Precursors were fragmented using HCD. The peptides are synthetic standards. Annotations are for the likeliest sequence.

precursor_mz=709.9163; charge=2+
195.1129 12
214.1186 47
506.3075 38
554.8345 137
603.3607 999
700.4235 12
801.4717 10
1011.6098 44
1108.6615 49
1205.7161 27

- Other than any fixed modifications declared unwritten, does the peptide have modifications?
  No, none.

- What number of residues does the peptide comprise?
  13 residues in total.

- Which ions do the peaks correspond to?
  y6 = 700.4235 | y7 = 801.4717 | y9 = 1011.6098 | y9 2+ = 506.3075 | y10 = 1108.6615 | y10 2+ = 554.8345 | y11 = 1205.7161 | b2 = 214.1186 | PP internal = 195.1129

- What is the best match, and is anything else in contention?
  VNPPPITPLETIK
Confidence: good

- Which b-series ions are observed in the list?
  b2.

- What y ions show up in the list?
  y6, y7, y9, y10 and y11.

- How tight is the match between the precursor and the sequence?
  The m/z should be 709.9163 in theory, so the error is 0.0 ppm.

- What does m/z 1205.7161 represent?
  What appears at m/z 1205.7161 is y11, namely the last 11 residues (PPPITPLETIK), charge 1+.